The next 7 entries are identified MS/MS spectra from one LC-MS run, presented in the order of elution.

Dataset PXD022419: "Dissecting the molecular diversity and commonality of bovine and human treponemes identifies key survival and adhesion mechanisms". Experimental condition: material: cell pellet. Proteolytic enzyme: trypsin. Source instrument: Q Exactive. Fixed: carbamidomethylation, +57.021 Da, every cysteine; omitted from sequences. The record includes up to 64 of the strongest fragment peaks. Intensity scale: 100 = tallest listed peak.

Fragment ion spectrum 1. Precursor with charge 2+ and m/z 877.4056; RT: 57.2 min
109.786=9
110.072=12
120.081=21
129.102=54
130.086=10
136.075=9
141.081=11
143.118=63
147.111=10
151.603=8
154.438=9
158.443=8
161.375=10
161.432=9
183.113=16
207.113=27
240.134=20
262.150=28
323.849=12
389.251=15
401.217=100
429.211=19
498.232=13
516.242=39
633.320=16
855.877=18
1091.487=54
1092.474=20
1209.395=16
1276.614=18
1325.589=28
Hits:
1. (-17.03)-QFGISFSQNEEDNKK | 0.90
Mass error: +0.7 ppm; From protein: Acyl carrier protein (HMPREF9195_00711, A0AA87NRA5); Position in protein: 59-73; Residues the ladder does not order: Q1-I4, S7-E10, E11-D12, N13-K14
What each peak is:
109.786=9 unassigned
110.072=12 unassigned
120.081=21 immonium F
129.102=54 y1-H2O
130.086=10 y1-NH3
136.075=9 unassigned
141.081=11 unassigned
143.118=63 unassigned
147.111=10 y1
151.603=8 unassigned
154.438=9 unassigned
158.443=8 unassigned
161.375=10 unassigned
161.432=9 unassigned
183.113=16 unassigned
207.113=27 unassigned
240.134=20 unassigned
262.150=28 unassigned
323.849=12 unassigned
389.251=15 y3
401.217=100 a4
429.211=19 b4
498.232=13 b5-H2O
516.242=39 b5
633.320=16 y5
855.877=18 unassigned
1091.487=54 y9
1092.474=20 unassigned
1209.395=16 unassigned
1276.614=18 unassigned
1325.589=28 y11

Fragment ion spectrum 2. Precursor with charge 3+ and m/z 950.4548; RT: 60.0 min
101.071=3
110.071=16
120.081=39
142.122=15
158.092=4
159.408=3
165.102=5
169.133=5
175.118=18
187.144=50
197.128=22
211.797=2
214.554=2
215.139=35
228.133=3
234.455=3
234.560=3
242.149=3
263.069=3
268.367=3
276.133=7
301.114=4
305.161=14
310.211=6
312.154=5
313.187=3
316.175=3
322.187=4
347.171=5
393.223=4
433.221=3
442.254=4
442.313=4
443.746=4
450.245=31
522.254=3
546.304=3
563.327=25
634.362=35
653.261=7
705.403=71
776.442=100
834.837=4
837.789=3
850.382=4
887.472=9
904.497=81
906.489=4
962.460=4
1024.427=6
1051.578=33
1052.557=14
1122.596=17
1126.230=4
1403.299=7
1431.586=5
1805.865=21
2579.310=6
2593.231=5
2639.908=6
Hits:
1. ITINDGQTHPVDSSDM(+15.99)AFQAAAIGAFR | 0.90
Mass error: -0.9 ppm; From protein: Elongation factor G (fusA, A0AA87NRK8); Position in protein: 560-586; Residues the ladder does not order: I1-T2, I3-M16
What each peak is:
101.071=3 immonium Q
110.071=16 immonium H
120.081=39 immonium F
142.122=15 unassigned
158.092=4 y1-NH3
159.408=3 unassigned
165.102=5 unassigned
169.133=5 unassigned
175.118=18 y1
187.144=50 a2
197.128=22 b2-H2O
211.797=2 unassigned
214.554=2 unassigned
215.139=35 b2
228.133=3 int. IN
234.455=3 unassigned
234.560=3 unassigned
242.149=3 int. AIG
263.069=3 int. DM(+15.99)
268.367=3 unassigned
276.133=7 int. FQ
301.114=4 int. DGQ
305.161=14 y2-NH3
310.211=6 b3-H2O
312.154=5 int. PVD
313.187=3 int. AAIG
316.175=3 unassigned
322.187=4 y2
347.171=5 int. AFQ
393.223=4 y3
433.221=3 y4-NH3
442.254=4 unassigned
442.313=4 unassigned
443.746=4 unassigned
450.245=31 y4
522.254=3 unassigned
546.304=3 y5-NH3
563.327=25 y5
634.362=35 y6
653.261=7 unassigned
705.403=71 y7
776.442=100 y8
834.837=4 unassigned
837.789=3 unassigned
850.382=4 unassigned
887.472=9 y9-NH3
904.497=81 y9
906.489=4 unassigned
962.460=4 b9-H2O
1024.427=6 unassigned
1051.578=33 y10
1052.557=14 unassigned
1122.596=17 y11
1126.230=4 unassigned
1403.299=7 unassigned
1431.586=5 unassigned
1805.865=21 unassigned
2579.310=6 unassigned
2593.231=5 unassigned
2639.908=6 unassigned

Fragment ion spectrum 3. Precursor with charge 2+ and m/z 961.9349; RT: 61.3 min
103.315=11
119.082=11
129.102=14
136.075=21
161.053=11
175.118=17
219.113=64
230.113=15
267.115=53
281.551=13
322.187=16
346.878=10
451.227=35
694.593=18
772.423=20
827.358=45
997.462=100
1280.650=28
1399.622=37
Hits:
1. YMTQTDSVAVFNDEFR | 0.90
Mass error: +1.9 ppm; From protein: Pullulanase, extracellular (HMPREF9195_02130, A0AA87NNI1); Position in protein: 379-394; Residues the ladder does not order: Y1-Q4, T5-V8, A9-V10, F11-D13
What each peak is:
103.315=11 unassigned
119.082=11 unassigned
129.102=14 unassigned
136.075=21 immonium Y
161.053=11 unassigned
175.118=17 y1
219.113=64 unassigned
230.113=15 int. TQ
267.115=53 a2
281.551=13 unassigned
322.187=16 y2
346.878=10 unassigned
451.227=35 y3
694.593=18 unassigned
772.423=20 unassigned
827.358=45 y6
997.462=100 y8
1280.650=28 unassigned
1399.622=37 y12

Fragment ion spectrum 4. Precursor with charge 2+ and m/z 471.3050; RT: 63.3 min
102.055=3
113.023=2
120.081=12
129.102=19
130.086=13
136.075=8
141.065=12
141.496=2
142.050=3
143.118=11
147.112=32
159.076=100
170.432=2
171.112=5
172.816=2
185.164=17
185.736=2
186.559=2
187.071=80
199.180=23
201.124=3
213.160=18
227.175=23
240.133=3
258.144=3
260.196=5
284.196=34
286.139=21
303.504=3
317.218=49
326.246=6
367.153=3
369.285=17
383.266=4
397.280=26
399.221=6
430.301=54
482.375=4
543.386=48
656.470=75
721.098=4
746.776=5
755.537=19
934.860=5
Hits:
1. DAVLILGIK | 0.99
Mass error: -0.3 ppm; From protein: Inner membrane protein CreD (HMPREF9195_00891, A0AA87NRF6); Position in protein: 162-170; Residues the ladder does not order: D1-A2
What each peak is:
102.055=3 unassigned
113.023=2 unassigned
120.081=12 unassigned
129.102=19 y1-H2O
130.086=13 y1-NH3
136.075=8 unassigned
141.065=12 unassigned
141.496=2 unassigned
142.050=3 unassigned
143.118=11 int. AV-CO
147.112=32 y1
159.076=100 a2
170.432=2 unassigned
171.112=5 int. AV
172.816=2 unassigned
185.164=17 int. VL-CO
185.736=2 unassigned
186.559=2 unassigned
187.071=80 b2
199.180=23 int. LI-CO
201.124=3 unassigned
213.160=18 int. VL
227.175=23 int. LI
240.133=3 unassigned
258.144=3 a3
260.196=5 y2
284.196=34 int. AVL
286.139=21 b3
303.504=3 unassigned
317.218=49 y3
326.246=6 unassigned
367.153=3 unassigned
369.285=17 unassigned
383.266=4 unassigned
397.280=26 int. AVLI
399.221=6 b4
430.301=54 y4
482.375=4 unassigned
543.386=48 y5
656.470=75 y6
721.098=4 unassigned
746.776=5 unassigned
755.537=19 y7
934.860=5 unassigned

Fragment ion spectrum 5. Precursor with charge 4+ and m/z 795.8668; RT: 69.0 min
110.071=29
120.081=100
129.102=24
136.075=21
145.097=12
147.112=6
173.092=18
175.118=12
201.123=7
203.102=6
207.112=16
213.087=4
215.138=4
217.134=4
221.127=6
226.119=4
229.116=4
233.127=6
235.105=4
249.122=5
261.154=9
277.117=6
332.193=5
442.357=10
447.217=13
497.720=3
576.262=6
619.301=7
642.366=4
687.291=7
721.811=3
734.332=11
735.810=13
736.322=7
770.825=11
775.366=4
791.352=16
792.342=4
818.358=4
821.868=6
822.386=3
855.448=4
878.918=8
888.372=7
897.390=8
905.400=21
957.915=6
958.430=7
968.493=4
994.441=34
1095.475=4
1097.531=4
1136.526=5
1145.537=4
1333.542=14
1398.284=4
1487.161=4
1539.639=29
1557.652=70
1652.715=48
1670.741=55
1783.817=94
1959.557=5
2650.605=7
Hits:
1. AYGEEHADLFAEHSLLMLTFNSQEDANK | 0.90
Mass error: -3.9 ppm; From protein: PpiC domain-containing protein (HMPREF9195_01846, A0AA87TEE2); Position in protein: 217-244; Residues the ladder does not order: A1-Y2, G3-E12, L18-F20, S22-Q23
What each peak is:
110.071=29 immonium H
120.081=100 immonium F
129.102=24 y1-H2O
136.075=21 immonium Y
145.097=12 unassigned
147.112=6 y1
173.092=18 unassigned
175.118=12 unassigned
201.123=7 int. SL
203.102=6 unassigned
207.112=16 a2
213.087=4 unassigned
215.138=4 int. LT
217.134=4 unassigned
221.127=6 int. TF-CO
226.119=4 unassigned
229.116=4 int. DL
233.127=6 unassigned
235.105=4 b2
249.122=5 int. TF
261.154=9 y2
277.117=6 unassigned
332.193=5 y3
442.357=10 unassigned
447.217=13 y4
497.720=3 unassigned
576.262=6 y5
619.301=7 unassigned
642.366=4 unassigned
687.291=7 y6-NH3
721.811=3 unassigned
734.332=11 unassigned
735.810=13 b13(2+)
736.322=7 unassigned
770.825=11 unassigned
775.366=4 unassigned
791.352=16 y7
792.342=4 unassigned
818.358=4 unassigned
821.868=6 unassigned
822.386=3 unassigned
855.448=4 unassigned
878.918=8 unassigned
888.372=7 y8-NH3
897.390=8 unassigned
905.400=21 y8
957.915=6 b17(2+)
958.430=7 unassigned
968.493=4 unassigned
994.441=34 unassigned
1095.475=4 unassigned
1097.531=4 unassigned
1136.526=5 unassigned
1145.537=4 y20-H2O(2+)
1333.542=14 b12
1398.284=4 unassigned
1487.161=4 unassigned
1539.639=29 b14-H2O
1557.652=70 b14
1652.715=48 b15-H2O
1670.741=55 b15
1783.817=94 b16
1959.557=5 unassigned
2650.605=7 unassigned

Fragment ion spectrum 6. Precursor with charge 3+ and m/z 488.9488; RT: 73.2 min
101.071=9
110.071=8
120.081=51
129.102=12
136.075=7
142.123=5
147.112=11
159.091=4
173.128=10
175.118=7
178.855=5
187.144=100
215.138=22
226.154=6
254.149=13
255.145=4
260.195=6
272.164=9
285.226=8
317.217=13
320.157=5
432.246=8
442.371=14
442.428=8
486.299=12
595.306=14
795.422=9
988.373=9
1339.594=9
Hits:
1. TIIGTIATVYDGLK | 0.99
Mass error: +0.7 ppm; From protein: Methyl-accepting chemotaxis protein (HMPREF9195_00141, A0AA87NTB4); Position in protein: 170-183; Residues the ladder does not order: T1-I2, I3-A7, T8-V9
What each peak is:
101.071=9 unassigned
110.071=8 unassigned
120.081=51 unassigned
129.102=12 y1-H2O
136.075=7 immonium Y
142.123=5 unassigned
147.112=11 y1
159.091=4 unassigned
173.128=10 unassigned
175.118=7 unassigned
178.855=5 unassigned
187.144=100 a2
215.138=22 b2
226.154=6 unassigned
254.149=13 unassigned
255.145=4 unassigned
260.195=6 y2
272.164=9 unassigned
285.226=8 unassigned
317.217=13 y3
320.157=5 unassigned
432.246=8 y4
442.371=14 unassigned
442.428=8 unassigned
486.299=12 unassigned
595.306=14 y5
795.422=9 y7
988.373=9 unassigned
1339.594=9 unassigned

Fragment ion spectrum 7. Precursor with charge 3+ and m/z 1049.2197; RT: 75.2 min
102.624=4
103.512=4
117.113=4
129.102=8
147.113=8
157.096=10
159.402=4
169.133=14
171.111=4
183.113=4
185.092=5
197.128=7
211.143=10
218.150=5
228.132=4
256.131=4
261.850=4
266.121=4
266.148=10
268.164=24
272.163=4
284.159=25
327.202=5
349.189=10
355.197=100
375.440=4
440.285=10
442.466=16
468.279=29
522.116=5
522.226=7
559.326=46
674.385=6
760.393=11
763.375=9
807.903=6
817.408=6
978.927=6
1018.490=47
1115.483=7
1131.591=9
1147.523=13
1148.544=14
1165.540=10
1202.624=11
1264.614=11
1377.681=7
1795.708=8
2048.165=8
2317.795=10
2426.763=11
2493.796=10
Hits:
1. SPVAIPGTEHQISVDTVIVALGNSSNPLMAK | 0.90
Mass error: -3.7 ppm; From protein: Glutamate synthase (NADPH), homotetrameric (HMPREF9195_00911, A0AA87TGR8); Position in protein: 414-444; Residues the ladder does not order: S1-P2, P6-V19, G22-S24, S25-N26, P27-L28
What each peak is:
102.624=4 unassigned
103.512=4 unassigned
117.113=4 unassigned
129.102=8 y1-H2O
147.113=8 y1
157.096=10 a2
159.402=4 unassigned
169.133=14 int. PV-CO
171.111=4 int. VA
183.113=4 unassigned
185.092=5 b2
197.128=7 int. PV
211.143=10 int. IP
218.150=5 y2
228.132=4 unassigned
256.131=4 int. PGT
261.850=4 unassigned
266.121=4 unassigned
266.148=10 b3-H2O
268.164=24 int. PVA
272.163=4 unassigned
284.159=25 b3
327.202=5 a4
349.189=10 y3
355.197=100 b4
375.440=4 unassigned
440.285=10 a5
442.466=16 unassigned
468.279=29 b5
522.116=5 unassigned
522.226=7 int. PGTEH
559.326=46 y5
674.385=6 unassigned
760.393=11 y7
763.375=9 unassigned
807.903=6 b16-H2O(2+)
817.408=6 unassigned
978.927=6 unassigned
1018.490=47 y10
1115.483=7 unassigned
1131.591=9 y11
1147.523=13 unassigned
1148.544=14 unassigned
1165.540=10 unassigned
1202.624=11 y12
1264.614=11 unassigned
1377.681=7 unassigned
1795.708=8 unassigned
2048.165=8 unassigned
2317.795=10 unassigned
2426.763=11 unassigned
2493.796=10 unassigned